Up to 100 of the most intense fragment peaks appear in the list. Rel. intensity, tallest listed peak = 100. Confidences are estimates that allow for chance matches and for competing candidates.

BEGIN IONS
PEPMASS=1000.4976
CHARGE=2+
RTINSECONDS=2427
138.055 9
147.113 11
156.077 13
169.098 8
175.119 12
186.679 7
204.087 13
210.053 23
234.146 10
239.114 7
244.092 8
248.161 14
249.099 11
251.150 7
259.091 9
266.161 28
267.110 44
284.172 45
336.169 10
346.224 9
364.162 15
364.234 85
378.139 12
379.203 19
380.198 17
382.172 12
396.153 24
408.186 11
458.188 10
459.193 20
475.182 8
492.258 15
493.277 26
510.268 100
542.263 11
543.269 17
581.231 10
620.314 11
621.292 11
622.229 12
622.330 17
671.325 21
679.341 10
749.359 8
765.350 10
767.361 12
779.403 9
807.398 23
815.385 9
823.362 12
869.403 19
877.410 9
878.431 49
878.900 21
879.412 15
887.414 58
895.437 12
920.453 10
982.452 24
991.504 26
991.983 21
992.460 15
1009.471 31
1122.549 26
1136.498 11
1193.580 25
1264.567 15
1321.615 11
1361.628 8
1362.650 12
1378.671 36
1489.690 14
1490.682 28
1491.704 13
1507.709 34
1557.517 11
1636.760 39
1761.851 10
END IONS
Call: LLHEEGQALNQEQPEHK [secure, 99%]
Modifications: none
Matched intensity: 69%
Bonds covered: 14 of 16
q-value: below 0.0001
Protein match: Spectrin beta chain (sma-1, G5EFW3)
Location: 2677-2693
Species: Caenorhabditis elegans
Residues whose order the peaks leave open: P14-E15
Fragment ions: y4 (510.268), b3 (364.234), y15++ (887.414), b8 (878.431), y2 (284.172), int. HE (267.110), y14 (1636.760), y12 (1378.671), y13 (1507.709), y8 (1009.471), y2-H2O (266.161), y13-NH3 (1490.682), b4 (493.277), y9 (1122.549), b9 (991.504), y10 (1193.580), int. HEE (396.153), b7 (807.398), precursor-NH3++ (991.983), y15-NH3++ (878.900), b5 (622.330), int. PEH (364.162), y4-H2O (492.258), y8-NH3 (992.460), y13-H2O (1489.690), b12 (1362.650), y6 (767.361), int. HEE-H2O (378.139), y7 (895.437), int. HE-H2O (249.099), y1 (147.113), y5-NH3 (621.292), y5-H2O (620.314), b6 (679.341), y7-H2O (877.410), a7 (779.403), b3-H2O (346.224), int. EE (259.091), y6-H2O (749.359), y12-NH3 (1361.628), int. LH (251.150), int. HE-CO (239.114)

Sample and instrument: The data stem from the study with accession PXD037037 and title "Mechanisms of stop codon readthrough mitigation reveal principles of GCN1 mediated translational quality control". The study covers Caenorhabditis elegans and Homo sapiens. Digestion protease: trypsin. Spectra were recorded on Q Exactive HF using HCD fragmentation.